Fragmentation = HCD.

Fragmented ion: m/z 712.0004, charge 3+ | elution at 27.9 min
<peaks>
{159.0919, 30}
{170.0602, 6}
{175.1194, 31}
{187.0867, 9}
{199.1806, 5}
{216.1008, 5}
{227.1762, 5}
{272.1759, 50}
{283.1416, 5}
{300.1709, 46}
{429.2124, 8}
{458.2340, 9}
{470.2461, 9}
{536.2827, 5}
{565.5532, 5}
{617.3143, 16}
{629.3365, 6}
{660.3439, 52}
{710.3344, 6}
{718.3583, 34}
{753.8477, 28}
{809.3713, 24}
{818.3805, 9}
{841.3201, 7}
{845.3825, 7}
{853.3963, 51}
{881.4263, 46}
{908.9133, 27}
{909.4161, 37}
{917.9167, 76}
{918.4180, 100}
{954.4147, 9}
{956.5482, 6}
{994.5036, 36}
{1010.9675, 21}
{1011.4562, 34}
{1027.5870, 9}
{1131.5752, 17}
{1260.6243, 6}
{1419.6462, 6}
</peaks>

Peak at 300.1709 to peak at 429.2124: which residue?
It works out to 129.0415, which fits glutamate (E) (residue mass 129.0426).

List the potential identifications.
IWEAQSC[Carbamidomethyl]QHLYTFTGHR (0.99)

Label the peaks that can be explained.
Imm-W (159.0919), y1 (175.1194), a2 (272.1759), b2 (300.1709), b3 (429.2124), y4 (470.2461), y5 (617.3143), y11^2+ (710.3344), y6 (718.3583), y12^2+ (753.8477), y13-NH3^2+ (809.3713), y14^2+ (853.3963), y7 (881.4263), y15-H2O^2+ (908.9133), y15-NH3^2+ (909.4161), y15^2+ (917.9167), y15^2+ 13C (918.4180), y8 (994.5036), y16^2+ (1010.9675), y9 (1131.5752), y11 (1419.6462)

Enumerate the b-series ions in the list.
b2 and b3.

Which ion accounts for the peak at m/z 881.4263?
m/z 881.4263: y7, the last 7 residues (YTFTGHR), charge 1+.